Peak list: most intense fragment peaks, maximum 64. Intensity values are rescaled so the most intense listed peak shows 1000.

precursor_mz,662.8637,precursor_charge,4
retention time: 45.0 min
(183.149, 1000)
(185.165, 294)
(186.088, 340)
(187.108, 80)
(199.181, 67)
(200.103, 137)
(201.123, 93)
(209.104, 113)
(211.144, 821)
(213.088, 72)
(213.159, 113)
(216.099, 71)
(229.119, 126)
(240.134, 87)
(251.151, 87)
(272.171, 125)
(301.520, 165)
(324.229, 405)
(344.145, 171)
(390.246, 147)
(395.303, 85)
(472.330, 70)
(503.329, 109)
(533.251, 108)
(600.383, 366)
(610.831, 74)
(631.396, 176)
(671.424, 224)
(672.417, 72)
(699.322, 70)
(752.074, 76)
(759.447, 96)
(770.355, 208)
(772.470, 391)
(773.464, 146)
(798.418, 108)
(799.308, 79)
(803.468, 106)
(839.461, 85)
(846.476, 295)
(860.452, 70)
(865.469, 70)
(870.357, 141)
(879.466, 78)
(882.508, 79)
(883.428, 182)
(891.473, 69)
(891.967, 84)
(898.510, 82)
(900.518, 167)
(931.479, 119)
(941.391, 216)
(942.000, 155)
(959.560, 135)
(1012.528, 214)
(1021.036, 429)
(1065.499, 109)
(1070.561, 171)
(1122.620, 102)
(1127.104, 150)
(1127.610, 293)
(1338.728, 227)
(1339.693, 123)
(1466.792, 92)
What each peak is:
1021.036: y18^2
324.229: int(PIL)
186.088: b2
846.476: y7
1127.610: y20^2 iso1
1012.528: y18-NH3^2
631.396: y5
1070.561: y19^2
942.000: y16^2
1127.104: y20^2
390.246: y3
959.560: y8
503.329: y4
798.418: y13^2
1122.620: y9
759.447: y6
1466.792: y12
891.967: y15^2 iso1
891.473: y15^2
Putative peptide: GQPILVGTTSVEKSEYLSQQLSKR (prob. 0.99)
Mods: none | Molecular formula: C115H194N32O39 | Monoisotopic mass: 2647.4181 Da | Error: +2.9 ppm | Cleavages seen: 15 of 23 | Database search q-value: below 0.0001 | Measured neutral mass: 2647.426 Da

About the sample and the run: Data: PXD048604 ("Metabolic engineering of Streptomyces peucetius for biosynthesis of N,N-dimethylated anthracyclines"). Sample species: Streptomyces peucetius subsp. caesius. Proteolysis: trypsin. Instrument and fragmentation method: Q Exactive HF, HCD.